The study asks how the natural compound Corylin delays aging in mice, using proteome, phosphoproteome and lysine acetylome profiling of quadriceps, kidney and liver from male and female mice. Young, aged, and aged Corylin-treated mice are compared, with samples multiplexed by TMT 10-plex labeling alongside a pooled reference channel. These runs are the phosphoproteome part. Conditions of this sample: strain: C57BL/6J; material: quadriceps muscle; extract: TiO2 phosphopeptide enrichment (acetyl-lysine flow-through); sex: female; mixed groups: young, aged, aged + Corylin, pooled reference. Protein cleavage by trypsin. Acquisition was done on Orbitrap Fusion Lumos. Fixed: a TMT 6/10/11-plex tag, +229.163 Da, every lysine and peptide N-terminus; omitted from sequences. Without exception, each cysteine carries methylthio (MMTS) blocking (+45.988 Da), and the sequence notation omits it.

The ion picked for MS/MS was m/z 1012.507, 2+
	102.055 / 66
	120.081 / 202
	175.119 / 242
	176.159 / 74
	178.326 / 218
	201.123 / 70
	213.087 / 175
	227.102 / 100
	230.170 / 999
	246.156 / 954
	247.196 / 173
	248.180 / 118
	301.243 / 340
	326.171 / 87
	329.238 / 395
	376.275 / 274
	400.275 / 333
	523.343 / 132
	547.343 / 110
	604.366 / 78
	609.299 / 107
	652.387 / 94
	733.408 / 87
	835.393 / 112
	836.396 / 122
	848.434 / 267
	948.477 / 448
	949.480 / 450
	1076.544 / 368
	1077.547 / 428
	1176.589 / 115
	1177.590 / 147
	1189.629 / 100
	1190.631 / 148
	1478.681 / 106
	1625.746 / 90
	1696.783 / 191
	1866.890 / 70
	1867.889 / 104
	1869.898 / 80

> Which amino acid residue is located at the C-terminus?
R, arginine.

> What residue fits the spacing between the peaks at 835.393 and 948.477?
The gap amounts to 113.084; the matching residue is leucine or isoleucine (L/I) at residue mass 113.084.

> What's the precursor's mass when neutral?
By the relation M = (m/z − 1.00728) × 2, M is 2022.999 Da.

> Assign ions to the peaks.
y1 +R: 175.119
y2 +A: 246.156
y5 +TFD: 609.299
y7 +PE: 835.393
y8 +L: 948.477
y10 +ID: 1176.589
b1 +V: 329.238
b2 +A: 400.275
b3 +F: 547.343
b4 +G: 604.366
b5 +E: 733.408
b6 +D: 848.434
b8 +ID: 1076.544
b9 +L: 1189.629
a1: 301.243
int. PE: 227.102
int. DLP: 326.171
immonium E: 102.055
immonium F: 120.081
cleaved tag: 230.170
y8 isotope: 949.480
b8 isotope: 1077.547
y10 isotope: 1177.590

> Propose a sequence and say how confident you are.
VAFGEDIDLPETFDAR (0.99)

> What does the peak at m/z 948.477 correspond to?
At m/z 948.477 the ion is y8, which denotes the last 8 residues (LPETFDAR), charge 1+.